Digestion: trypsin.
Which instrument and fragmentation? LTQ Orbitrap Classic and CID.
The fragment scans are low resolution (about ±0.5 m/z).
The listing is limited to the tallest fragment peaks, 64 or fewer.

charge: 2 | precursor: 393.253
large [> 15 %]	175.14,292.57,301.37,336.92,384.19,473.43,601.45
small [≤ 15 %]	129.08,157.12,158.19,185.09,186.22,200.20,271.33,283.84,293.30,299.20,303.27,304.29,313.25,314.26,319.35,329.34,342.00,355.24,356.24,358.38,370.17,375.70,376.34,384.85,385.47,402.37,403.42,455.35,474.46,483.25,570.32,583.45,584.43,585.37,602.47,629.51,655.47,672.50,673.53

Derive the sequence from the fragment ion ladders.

From precursor m/z 393.253 and charge 2+, the neutral mass comes to 784.491 Da.

y fragments, read from the C-terminus, starting with one water and one proton (19.018):
y1 175.14: +156.12 = R
y2 303.27: +128.13 = K/Q
y3 402.37: +99.10 = V
y4 473.43: +71.06 = A
y5 601.45: +128.02 = K/Q
y6 672.50: +71.05 = A
Interval from the last y ion to the full peptide (MH+): 113.00 = L/I

The b series is read from the N-terminus and starts from a proton (1.007):
b2 185.09: +184.08 = a gap, perhaps A + L/I, or P + S
b3 313.25: +128.16 = K/Q
b5 483.25: +170.00 = a gap, perhaps A + V, or G + L/I
From: last b ion; to: whole peptide (MH+ - H2O); difference: 284.24 = a gap, perhaps F + H, or H + M(+15.99), or K/Q + R

IAQAVKR matches; calculated mass 784.492 Da. Telling L from I or K from Q takes more than these masses.

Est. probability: 0.99
Annotated peaks: 157.12 = y1-H2O or a2, 175.14 = y1, 185.09 = b2, 301.37 = y5^2, 303.27 = y2, 313.25 = b3, 336.92 = y6^2, 356.24 = a4, 402.37 = y3, 403.42 = y3 13C, 473.43 = y4, 474.46 = y4 13C, 483.25 = b5, 584.43 = y5-NH3, 585.37 = y5-NH3 13C, 601.45 = y5, 602.47 = y5 13C, 672.50 = y6, 673.53 = y6 13C